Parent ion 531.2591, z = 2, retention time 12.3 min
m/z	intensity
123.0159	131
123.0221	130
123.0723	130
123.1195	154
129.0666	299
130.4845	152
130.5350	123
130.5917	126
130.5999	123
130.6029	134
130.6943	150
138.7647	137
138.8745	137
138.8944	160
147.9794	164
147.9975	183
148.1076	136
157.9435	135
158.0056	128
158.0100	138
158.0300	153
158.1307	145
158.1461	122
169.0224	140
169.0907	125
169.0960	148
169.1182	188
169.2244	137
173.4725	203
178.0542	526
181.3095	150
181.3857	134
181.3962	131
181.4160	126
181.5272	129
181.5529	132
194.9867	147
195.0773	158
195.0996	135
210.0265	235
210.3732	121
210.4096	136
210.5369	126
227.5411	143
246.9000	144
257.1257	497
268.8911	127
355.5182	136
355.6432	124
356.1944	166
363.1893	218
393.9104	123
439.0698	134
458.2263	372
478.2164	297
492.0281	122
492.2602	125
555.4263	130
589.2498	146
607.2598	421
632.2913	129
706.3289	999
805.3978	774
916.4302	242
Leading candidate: GAQVVEDSEK [very strong, 99%]
Formula: C43H72N12O19
Calculated monoisotopic mass: 1060.5037 Da
Bonds covered: 6 of 9
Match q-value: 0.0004
Order not fixed by the main ion series: G1-A2, S8-K10
Peak labels:
123.0159	131	unknown
123.0221	130	unknown
123.0723	130	unknown
123.1195	154	unknown
129.0666	299	b2
130.4845	152	unknown
130.5350	123	unknown
130.5917	126	unknown
130.5999	123	unknown
130.6029	134	unknown
130.6943	150	unknown
138.7647	137	unknown
138.8745	137	unknown
138.8944	160	unknown
147.9794	164	unknown
147.9975	183	unknown
148.1076	136	unknown
157.9435	135	unknown
158.0056	128	unknown
158.0100	138	unknown
158.0300	153	unknown
158.1307	145	unknown
158.1461	122	unknown
169.0224	140	unknown
169.0907	125	unknown
169.0960	148	unknown
169.1182	188	unknown
169.2244	137	unknown
173.4725	203	unknown
178.0542	526	unknown
181.3095	150	unknown
181.3857	134	unknown
181.3962	131	unknown
181.4160	126	unknown
181.5272	129	unknown
181.5529	132	unknown
194.9867	147	unknown
195.0773	158	unknown
195.0996	135	unknown
210.0265	235	unknown
210.3732	121	unknown
210.4096	136	unknown
210.5369	126	unknown
227.5411	143	unknown
246.9000	144	unknown
257.1257	497	b3
268.8911	127	unknown
355.5182	136	unknown
355.6432	124	unknown
356.1944	166	b4
363.1893	218	y3
393.9104	123	unknown
439.0698	134	unknown
458.2263	372	y8-H2O++
478.2164	297	y4
492.0281	122	unknown
492.2602	125	unknown
555.4263	130	unknown
589.2498	146	y5-H2O
607.2598	421	y5
632.2913	129	unknown
706.3289	999	y6
805.3978	774	y7
916.4302	242	y8-NH3

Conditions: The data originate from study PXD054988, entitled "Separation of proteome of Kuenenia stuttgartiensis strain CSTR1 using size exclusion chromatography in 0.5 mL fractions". This one is from Candidatus Kuenenia stuttgartensis. Sample details: run type: fraction series; strain: CSTR1; material: cell extract; extract: size exclusion fraction F18 (0.5 mL); fraction: F18. Proteolytic enzyme: trypsin. Which instrument and fragmentation? Orbitrap Fusion and HCD.